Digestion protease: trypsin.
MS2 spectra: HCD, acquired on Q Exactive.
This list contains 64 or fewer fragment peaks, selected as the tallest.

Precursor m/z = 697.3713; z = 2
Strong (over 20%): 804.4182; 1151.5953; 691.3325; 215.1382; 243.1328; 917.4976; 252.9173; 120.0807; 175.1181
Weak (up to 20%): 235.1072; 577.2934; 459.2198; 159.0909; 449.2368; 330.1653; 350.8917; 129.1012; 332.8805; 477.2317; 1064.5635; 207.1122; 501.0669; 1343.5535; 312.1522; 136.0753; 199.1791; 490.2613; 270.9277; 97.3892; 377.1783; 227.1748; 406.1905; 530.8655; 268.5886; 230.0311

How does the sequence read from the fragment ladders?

The precursor ion (m/z 697.3713, charge 2+) has a neutral mass of 1392.728 Da.

The y ions, taken from the C-terminus, build up from water plus a proton (19.018):
y1 175.1181: +156.1003 = R
y3 377.1783: +202.0602 = possibly A + M, or C + V, or D + S (order not shown)
y4 490.2613: +113.0830 = L/I
y5 577.2934: +87.0321 = S
y6 691.3325: +114.0391 = N
y7 804.4182: +113.0857 = L/I
y8 917.4976: +113.0794 = L/I
y9 1064.5635: +147.0659 = F
y10 1151.5953: +87.0318 = S
Intact peptide (MH+) less the final y ion: 242.14 = possibly E + L/I, or K + N (order not shown)

b ladder (N-terminus first), start = proton (1.007):
b2 243.1328: +242.1255 = possibly E + L/I, or K + N (order not shown)
b3 330.1653: +87.0325 = S
b4 477.2317: +147.0664 = F

So far the sequence reads [242.1255 Da]SFLLNSL[202.0602 Da]R, with masses in place of the unread parts. Any L could be I.

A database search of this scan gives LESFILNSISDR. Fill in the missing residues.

LE accounts for the 242.1255 gap (calc. 242.127).
SD accounts for the 202.0602 gap (calc. 202.059).
Its calculated mass is 1392.725 Da, and the precursor gives 1392.728.

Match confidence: almost certain, 99%
Peak labels: y1 at 175.1181 | y3 at 377.1783 | y4 at 490.2613 | y5 at 577.2934 | y6 at 691.3325 | y7 at 804.4182 | y8 at 917.4976 | y9 at 1064.5635 | y10 at 1151.5953 | b2 at 243.1328 | b3 at 330.1653 | b4 at 477.2317 | b3-H2O at 312.1522 | b4-H2O at 459.2198 | a2 at 215.1382 | a4 at 449.2368 | IL-CO internal at 199.1791 | SF-CO internal at 207.1122 | IL internal at 227.1748 | SF internal at 235.1072 | imm(F) at 120.0807